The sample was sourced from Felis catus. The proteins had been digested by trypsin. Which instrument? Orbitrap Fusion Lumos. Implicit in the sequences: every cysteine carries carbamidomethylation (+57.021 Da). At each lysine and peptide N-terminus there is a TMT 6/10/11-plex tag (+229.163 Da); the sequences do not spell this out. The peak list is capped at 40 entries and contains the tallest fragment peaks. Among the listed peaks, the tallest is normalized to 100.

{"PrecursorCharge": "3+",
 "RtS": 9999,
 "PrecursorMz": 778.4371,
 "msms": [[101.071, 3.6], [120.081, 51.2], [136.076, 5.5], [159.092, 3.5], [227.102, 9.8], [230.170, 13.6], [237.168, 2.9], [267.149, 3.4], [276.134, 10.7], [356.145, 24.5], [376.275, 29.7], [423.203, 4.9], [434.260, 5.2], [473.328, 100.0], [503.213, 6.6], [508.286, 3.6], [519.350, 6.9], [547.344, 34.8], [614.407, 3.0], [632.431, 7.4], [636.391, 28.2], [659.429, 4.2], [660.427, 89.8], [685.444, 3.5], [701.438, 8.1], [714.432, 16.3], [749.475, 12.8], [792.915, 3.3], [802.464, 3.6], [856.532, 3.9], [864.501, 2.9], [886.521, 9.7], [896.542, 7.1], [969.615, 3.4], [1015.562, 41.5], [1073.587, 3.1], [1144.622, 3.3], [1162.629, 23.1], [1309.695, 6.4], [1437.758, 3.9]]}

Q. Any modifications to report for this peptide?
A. None to report.

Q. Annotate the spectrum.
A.
* 376.28 = y1
* 473.33 = y2
* 237.17 = y2++
* 636.39 = y3
* 749.48 = y4
* 896.54 = y5
* 434.26 = b2
* 547.34 = b3
* 660.43 = b4
* 886.52 = b6
* 1015.56 = b7
* 1162.63 = b8
* 1309.70 = b9
* 1437.76 = b10
* 1144.62 = b8-H2O
* 519.35 = a3
* 632.43 = a4
* 227.10 = int. PE
* 276.13 = int. FQ
* 356.15 = int. PEE
* 423.20 = int. FFQ
* 503.21 = int. PEEF
* 101.07 = imm. Q
* 120.08 = imm. F
* 136.08 = imm. Y
* 230.17 = tag ion

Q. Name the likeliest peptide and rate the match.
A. FGLIPEEFFQFLYPK
Confidence: 99%